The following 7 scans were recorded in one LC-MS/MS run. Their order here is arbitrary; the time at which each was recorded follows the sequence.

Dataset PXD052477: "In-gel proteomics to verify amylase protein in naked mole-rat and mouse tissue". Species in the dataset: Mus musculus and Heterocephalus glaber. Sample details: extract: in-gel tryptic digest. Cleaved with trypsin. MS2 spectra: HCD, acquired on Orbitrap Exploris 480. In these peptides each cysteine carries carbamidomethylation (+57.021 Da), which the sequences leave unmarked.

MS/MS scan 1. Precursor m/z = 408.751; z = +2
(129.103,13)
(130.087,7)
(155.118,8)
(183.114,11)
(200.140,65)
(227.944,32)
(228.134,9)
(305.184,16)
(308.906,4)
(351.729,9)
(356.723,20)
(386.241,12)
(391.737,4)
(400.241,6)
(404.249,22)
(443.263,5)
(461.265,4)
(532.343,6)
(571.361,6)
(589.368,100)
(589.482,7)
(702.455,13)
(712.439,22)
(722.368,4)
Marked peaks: 129.103 y1-H2O | 130.087 y1-NH3 | 200.140 a2 | 228.134 b2 | 305.184 y3 | 351.729 y7 2+ | 386.241 y4-H2O | 400.241 precursor-NH3 2+ | 404.249 y4 | 532.343 y5 | 571.361 y6-H2O | 589.368 y6 | 702.455 y7
Potential peptides:
1) NLGKVGTK, very strong
Recorded at 10.5 min

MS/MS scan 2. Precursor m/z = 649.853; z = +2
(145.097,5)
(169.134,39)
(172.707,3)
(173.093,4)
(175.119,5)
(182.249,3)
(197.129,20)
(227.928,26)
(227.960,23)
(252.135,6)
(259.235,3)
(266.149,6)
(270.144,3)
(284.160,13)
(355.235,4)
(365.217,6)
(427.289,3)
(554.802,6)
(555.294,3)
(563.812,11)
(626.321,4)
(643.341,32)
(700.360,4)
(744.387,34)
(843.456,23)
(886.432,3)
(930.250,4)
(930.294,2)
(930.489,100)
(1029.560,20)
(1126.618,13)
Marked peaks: 145.097 a2 | 169.134 PV-CO internal | 173.093 b2 | 175.119 y1 | 197.129 PV internal | 252.135 b3-H2O | 266.149 PVS-H2O internal | 270.144 b3 | 284.160 PVS internal | 554.802 y10-H2O 2+ | 555.294 y10-NH3 2+ | 563.812 y10 2+ | 626.321 y5-NH3 | 643.341 y5 | 744.387 y6 | 843.456 y7 | 930.489 y8 | 1029.560 y9 | 1126.618 y10
Potential peptides:
1) ATPVSVTPEIER, very strong
Recorded at 34.2 min

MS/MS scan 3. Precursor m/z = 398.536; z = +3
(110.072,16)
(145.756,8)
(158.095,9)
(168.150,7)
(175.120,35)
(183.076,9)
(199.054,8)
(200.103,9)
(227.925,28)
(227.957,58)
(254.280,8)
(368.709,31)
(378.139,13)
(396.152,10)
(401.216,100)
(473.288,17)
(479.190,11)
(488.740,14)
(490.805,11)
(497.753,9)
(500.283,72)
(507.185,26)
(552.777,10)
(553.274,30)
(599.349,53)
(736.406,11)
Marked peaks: 110.072 immonium H | 158.095 y1-NH3 | 175.120 y1 | 183.076 b2-NH3 | 200.103 b2 | 368.709 y6 2+ | 378.139 EEH-H2O internal | 396.152 EEH internal | 401.216 y3 | 497.753 y8 2+ | 500.283 y4 | 552.777 y9-H2O 2+ | 553.274 y9-NH3 2+ | 599.349 y5 | 736.406 y6
Potential peptides:
1) AQEEHVVPER, very strong
Recorded at 15.6 min

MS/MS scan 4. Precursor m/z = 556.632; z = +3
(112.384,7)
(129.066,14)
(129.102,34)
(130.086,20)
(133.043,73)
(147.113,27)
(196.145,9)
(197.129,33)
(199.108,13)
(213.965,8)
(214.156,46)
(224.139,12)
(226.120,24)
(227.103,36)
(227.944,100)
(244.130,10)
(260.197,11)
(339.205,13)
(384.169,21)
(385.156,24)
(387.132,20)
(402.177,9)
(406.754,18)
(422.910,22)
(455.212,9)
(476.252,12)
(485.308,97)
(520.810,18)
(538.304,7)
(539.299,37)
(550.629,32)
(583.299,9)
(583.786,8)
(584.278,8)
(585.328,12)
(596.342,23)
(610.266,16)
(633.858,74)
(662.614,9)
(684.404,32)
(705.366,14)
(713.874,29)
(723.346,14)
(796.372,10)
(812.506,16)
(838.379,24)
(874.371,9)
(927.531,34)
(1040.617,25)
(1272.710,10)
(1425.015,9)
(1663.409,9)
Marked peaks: 129.066 GA internal | 129.102 y1-H2O | 130.086 y1-NH3 | 133.043 immonium C(cam) | 147.113 y1 | 199.108 PE-CO internal | 214.156 a2 | 224.139 b2-H2O | 226.120 QP internal | 227.103 PE internal | 244.130 DK internal | 260.197 y2 | 339.205 PGAL internal | 384.169 b3-H2O | 385.156 b3-NH3 | 387.132 CPE internal | 402.177 b3 | 406.754 y8 2+ | 422.910 y12 3+ | 455.212 PELD internal | 476.252 y13 3+ | 485.308 y5 | 520.810 y10 2+ | 550.629 precursor-H2O 3+ | 583.786 b10-NH3 2+ | 585.328 y11 2+ | 596.342 y6-NH3 | 610.266 b5-H2O | 633.858 y12 2+ | 684.404 y7 | 705.366 y13-NH3 2+ | 713.874 y13 2+ | 723.346 b6-H2O | 812.506 y8 | 838.379 b7-H2O | 927.531 y9 | 1040.617 y10
Potential peptides:
1) QICPELDKAQPGALK, very strong
Recorded at 32.7 min

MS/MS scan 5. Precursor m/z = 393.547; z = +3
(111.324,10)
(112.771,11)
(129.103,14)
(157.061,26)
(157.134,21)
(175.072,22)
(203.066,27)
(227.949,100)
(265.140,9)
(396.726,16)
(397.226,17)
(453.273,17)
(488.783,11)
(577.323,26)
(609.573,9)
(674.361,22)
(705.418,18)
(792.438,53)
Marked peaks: 129.103 y1-H2O | 175.072 a2 | 203.066 b2 | 396.726 y7 2+ | 397.226 y7 2+ isotope | 453.273 y8 2+ | 488.783 y9 2+ | 577.323 y5 | 705.418 y6 | 792.438 y7
Potential peptides:
1) SDAISKSELTK, very strong
Recorded at 18.8 min

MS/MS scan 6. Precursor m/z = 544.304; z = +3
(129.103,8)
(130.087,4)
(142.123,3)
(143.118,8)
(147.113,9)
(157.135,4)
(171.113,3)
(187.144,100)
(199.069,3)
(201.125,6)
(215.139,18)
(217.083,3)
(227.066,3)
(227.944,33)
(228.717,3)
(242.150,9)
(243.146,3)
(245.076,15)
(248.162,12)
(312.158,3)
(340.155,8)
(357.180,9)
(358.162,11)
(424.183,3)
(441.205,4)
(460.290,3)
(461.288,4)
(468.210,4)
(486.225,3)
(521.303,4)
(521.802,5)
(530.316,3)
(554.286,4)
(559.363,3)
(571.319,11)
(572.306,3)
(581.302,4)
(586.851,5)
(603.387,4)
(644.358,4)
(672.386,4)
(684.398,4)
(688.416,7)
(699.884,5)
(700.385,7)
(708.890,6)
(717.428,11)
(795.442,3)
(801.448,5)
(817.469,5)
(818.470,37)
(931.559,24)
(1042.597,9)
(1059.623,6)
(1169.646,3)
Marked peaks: 129.103 y1-H2O | 130.087 y1-NH3 | 147.113 y1 | 187.144 a2 | 215.139 b2 | 217.083 ED-CO internal | 227.066 ED-H2O internal | 242.150 LQ internal | 243.146 NK internal | 245.076 ED internal | 248.162 y2 | 357.180 DLQ internal | 358.162 LED internal | 441.205 b4-H2O | 521.303 y9-H2O 2+ | 521.802 y9-NH3 2+ | 530.316 y9 2+ | 554.286 b5-H2O | 586.851 y10 2+ | 603.387 y5 | 644.358 y11 2+ | 699.884 y12-H2O 2+ | 700.385 y6-NH3 | 708.890 y12 2+ | 717.428 y6 | 801.448 y7-NH3 | 818.470 y7 | 931.559 y8 | 1042.597 y9-NH3 | 1059.623 y9
Potential peptides:
1) TLEDLQLTNNKITK, very strong
Recorded at 36.8 min

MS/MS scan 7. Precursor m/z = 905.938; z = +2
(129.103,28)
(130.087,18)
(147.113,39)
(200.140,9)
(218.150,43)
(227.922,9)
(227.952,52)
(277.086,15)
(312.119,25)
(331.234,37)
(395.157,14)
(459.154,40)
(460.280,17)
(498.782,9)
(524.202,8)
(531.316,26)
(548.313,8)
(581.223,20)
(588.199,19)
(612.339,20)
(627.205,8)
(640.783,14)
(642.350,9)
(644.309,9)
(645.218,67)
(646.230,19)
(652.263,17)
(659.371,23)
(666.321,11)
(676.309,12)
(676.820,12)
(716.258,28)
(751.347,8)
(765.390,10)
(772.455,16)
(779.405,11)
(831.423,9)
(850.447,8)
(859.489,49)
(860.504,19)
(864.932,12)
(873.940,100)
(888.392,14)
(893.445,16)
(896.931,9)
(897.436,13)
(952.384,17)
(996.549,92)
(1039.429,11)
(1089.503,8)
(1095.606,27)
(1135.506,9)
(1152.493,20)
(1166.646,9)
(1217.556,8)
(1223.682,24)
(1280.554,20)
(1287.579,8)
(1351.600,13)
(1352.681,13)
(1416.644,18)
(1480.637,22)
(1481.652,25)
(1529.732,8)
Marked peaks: 129.103 y1-H2O | 130.087 y1-NH3 | 147.113 y1 | 200.140 y2-H2O | 218.150 y2 | 277.086 EM[+15.9949] internal | 312.119 b3 | 331.234 y3 | 395.157 b4-CH4SO | 459.154 b4 | 460.280 y4 | 498.782 y9 2+ | 524.202 b5-CH4SO | 531.316 y5 | 548.313 y10 2+ | 581.223 b6-CH4SO | 588.199 b5 | 612.339 y12 2+ | 627.205 b6-H2O | 640.783 b12 2+ | 642.350 y6-NH3 | 645.218 b6 | 652.263 b7-CH4SO | 659.371 y6 | 676.309 b13 2+ | 716.258 b7 | 772.455 y7 | 859.489 y8 | 873.940 precursor-CH4SO 2+ | 888.392 b9-CH4SO | 896.931 precursor-H2O 2+ | 897.436 precursor-NH3 2+ | 952.384 b9 | 996.549 y9 | 1039.429 b10 | 1095.606 y10 | 1152.493 b11 | 1166.646 y11 | 1223.682 y12 | 1280.554 b12 | 1351.600 b13 | 1416.644 b14-CH4SO | 1480.637 b14 | 1481.652 b14 isotope | 1529.732 b15-CH4SO
Potential peptides:
1) [-17.0265]-QAEM[+15.9949]EGAVHSIQAELAK, very strong
Recorded at 40.0 min